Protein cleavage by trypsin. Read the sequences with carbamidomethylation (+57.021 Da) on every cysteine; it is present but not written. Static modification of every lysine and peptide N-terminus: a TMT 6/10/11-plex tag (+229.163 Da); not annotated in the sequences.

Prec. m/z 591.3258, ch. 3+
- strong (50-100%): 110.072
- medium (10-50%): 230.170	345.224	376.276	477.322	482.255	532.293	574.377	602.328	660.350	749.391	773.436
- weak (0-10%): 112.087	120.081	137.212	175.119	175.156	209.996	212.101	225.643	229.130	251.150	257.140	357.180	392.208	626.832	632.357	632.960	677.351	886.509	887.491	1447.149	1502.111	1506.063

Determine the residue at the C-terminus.
R, that is, arginine.

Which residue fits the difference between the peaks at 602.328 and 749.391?
gap=147.063; residue=phenylalanine (F); residue mass=147.068

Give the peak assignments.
[(175.119, "y1 +R"), (345.224, "y3 +VA"), (602.328, "y6 +AAD"), (749.391, "y7 +F"), (532.293, "b3 +SSQ"), (660.350, "b4 +Q"), (773.436, "b5 +L"), (229.130, "y2-NH3"), (257.140, "y5-H2O++"), (632.357, "a4"), (251.150, "int. LH"), (110.072, "immonium H"), (112.087, "immonium R-NH3"), (120.081, "immonium F"), (230.170, "whole tag")]

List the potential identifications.
SSQQLLHFAADVAR (99%)

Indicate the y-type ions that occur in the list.
y1, y3, y6 and y7.

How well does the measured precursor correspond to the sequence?
m/z (calc) = 591.3266; error = -1.4 ppm.

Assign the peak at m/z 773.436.
Assignment for m/z 773.436: b5, i.e. the first 5 residues (SSQQL), charge 1+.